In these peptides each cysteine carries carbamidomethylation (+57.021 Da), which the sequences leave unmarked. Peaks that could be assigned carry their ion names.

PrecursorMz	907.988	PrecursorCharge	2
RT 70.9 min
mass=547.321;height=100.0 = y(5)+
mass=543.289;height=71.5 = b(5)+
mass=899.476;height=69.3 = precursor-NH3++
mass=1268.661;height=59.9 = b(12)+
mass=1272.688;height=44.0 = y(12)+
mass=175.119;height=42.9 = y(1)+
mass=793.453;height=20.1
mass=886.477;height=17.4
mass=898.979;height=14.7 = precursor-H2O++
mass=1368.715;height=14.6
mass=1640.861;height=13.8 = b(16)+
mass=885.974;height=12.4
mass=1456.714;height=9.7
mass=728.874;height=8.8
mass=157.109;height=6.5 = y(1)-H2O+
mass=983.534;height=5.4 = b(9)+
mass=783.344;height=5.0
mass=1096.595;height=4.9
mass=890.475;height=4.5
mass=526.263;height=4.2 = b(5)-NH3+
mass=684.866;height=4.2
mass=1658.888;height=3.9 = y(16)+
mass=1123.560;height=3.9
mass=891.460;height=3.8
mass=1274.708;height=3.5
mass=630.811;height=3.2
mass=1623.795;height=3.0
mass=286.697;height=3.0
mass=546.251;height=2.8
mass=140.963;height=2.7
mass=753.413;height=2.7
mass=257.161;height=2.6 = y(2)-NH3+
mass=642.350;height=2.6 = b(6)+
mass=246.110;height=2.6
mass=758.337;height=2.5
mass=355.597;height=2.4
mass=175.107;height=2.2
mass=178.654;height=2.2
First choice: RGTLDVNQVIGDTTAVR, probable, 90%
Modifications: none | Calculated mass: 1813.9646 Da | Explained intensity: 76% | Cleavages seen: 6 of 16 | Species: Escherichia coli | Neutral mass: 1813.961 Da | Residues whose order the peaks leave open: G2-D5, N7-V9, I10-D12, T13-V16

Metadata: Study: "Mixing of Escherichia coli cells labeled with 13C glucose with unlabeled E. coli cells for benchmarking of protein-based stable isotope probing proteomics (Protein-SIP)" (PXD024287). The sample under study is from Escherichia coli. Sample details: strain: K-12; material: cell pellet; medium: M9 minimal medium with glucose. Proteolytic enzyme: trypsin. MS/MS on Q Exactive Plus, fragmentation by HCD.